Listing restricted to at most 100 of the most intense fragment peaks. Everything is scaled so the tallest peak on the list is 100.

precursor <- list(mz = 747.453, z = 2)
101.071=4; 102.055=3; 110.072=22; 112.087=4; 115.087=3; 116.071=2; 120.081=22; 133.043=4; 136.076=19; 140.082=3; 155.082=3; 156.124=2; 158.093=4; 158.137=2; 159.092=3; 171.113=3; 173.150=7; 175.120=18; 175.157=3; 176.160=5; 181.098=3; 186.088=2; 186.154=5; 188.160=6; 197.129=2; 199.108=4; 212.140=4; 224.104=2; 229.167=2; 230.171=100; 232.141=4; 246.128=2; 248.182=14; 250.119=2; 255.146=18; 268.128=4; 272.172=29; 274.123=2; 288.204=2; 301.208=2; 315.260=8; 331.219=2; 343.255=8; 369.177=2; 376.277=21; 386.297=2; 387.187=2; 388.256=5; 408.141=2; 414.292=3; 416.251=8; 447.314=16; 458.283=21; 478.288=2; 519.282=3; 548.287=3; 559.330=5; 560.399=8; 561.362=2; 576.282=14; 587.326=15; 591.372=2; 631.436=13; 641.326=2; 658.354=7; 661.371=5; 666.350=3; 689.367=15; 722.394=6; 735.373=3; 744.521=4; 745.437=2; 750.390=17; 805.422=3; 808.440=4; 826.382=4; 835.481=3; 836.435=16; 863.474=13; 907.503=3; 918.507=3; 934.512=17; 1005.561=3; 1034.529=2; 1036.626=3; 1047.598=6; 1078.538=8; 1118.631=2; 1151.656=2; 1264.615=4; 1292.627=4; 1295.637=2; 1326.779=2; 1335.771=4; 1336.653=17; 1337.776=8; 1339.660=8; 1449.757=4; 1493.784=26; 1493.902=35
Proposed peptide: [TMT6plex]-LDEYIAIAK[TMT6plex]
Reliability: firm, 99%
Modified residues: a TMT 6/10/11-plex tag on the N-terminus and a TMT 6/10/11-plex tag on K9; Molecular formula: C64[13C]8H118N12[15N]2O19; Calculated mass: 1492.8907 Da; Share of listed intensity explained: 44%; Cleavages seen: 8 of 8; Observed mass: 1492.891 Da
Annotated peaks: imm. E (102.055); imm. Y (136.076); cleaved tag (230.171); a1 (315.260); b1 (343.255); y1 (376.277); int. DEY (408.141); y2 (447.314); b2 (458.283); a3 (559.330); y3 (560.399); b3 (587.326); y4 (631.436); a4 (722.394); y5 (744.521); b4 (750.390); a5 (835.481); b5 (863.474); b6 (934.512); y7 (1036.626); b7 (1047.598); b8 (1118.631); y8 (1151.656); p (1493.902)

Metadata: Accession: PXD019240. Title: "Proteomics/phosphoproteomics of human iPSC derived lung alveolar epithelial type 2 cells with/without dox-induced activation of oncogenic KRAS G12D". The sample under study is from Homo sapiens. Experimental condition: strain: iPSC line with NKX2-1 GFP and SFTPC tdTomato reporters; material: iPSC-derived alveolar epithelial type 2 cells; genotype: doxycycline-inducible KRAS G12D in AAVS1; extract: whole proteome; tmt mix: doxycycline vs vehicle. Enzyme used for proteolysis: trypsin. Instrument | Q Exactive HF-X. The peak lists were processed by MaxQuant, which moves fragments of known charge to their 1+ m/z.